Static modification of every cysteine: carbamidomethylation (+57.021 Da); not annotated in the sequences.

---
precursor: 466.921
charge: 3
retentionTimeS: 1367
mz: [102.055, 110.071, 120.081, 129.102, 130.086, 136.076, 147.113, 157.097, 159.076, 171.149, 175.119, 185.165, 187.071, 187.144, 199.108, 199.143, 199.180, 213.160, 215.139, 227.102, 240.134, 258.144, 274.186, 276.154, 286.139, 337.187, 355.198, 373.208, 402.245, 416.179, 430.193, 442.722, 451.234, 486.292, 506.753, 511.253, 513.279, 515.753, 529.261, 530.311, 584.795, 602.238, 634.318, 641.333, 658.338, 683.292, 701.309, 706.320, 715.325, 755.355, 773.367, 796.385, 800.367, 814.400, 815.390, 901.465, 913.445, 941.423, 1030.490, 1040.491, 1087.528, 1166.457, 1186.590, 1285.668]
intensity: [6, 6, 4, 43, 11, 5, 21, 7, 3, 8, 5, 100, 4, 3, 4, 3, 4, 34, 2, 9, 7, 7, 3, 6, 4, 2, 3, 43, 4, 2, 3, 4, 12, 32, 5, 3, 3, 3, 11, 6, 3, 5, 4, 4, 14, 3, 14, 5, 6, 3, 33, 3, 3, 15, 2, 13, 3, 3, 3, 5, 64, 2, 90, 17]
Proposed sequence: LVVGEKDGDLPEK (99%)
Modified residues: none; Theoretical neutral mass: 1397.7402 Da; Explained intensity: 81%; Protein: AB hydrolase-1 domain-containing protein (SMACR_04114, A0A8S8ZHP4); Order not shown by the fragments: G8-D9
Labelled peaks:
imm(E): 102.055
y1-H2O: 129.102
y1-NH3: 130.086
y1: 147.113
internal VG: 157.097
internal GE-CO: 159.076
internal VV-CO: 171.149
a2: 185.165
internal GE: 187.071
internal PE-CO: 199.108
internal VV: 199.143
b2: 213.160
internal PE: 227.102
y2-H2O: 258.144
y2: 276.154
internal VGE: 286.139
y3-H2O: 355.198
y3: 373.208
internal KDGD: 416.179
internal GEKD: 430.193
y8-NH3²⁺: 442.722
y8²⁺: 451.234
y4: 486.292
y9-H2O²⁺: 506.753
y9²⁺: 515.753
y11-H2O²⁺: 584.795
y6: 658.338
y7-H2O: 755.355
y7: 773.367
y8: 901.465
y9: 1030.490
y10: 1087.528
y11: 1186.590
y12: 1285.668

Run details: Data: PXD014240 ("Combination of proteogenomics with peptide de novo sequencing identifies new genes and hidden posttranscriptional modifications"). Source organism: Sordaria macrospora. Experimental condition: strain: R19027 (wild type); genotype: wild type; genome: PRJNA391581; material: mycelium; time: 7 days; medium: BMM liquid medium; method: trypsin digestion, pH 8. Enzyme used for proteolysis: trypsin.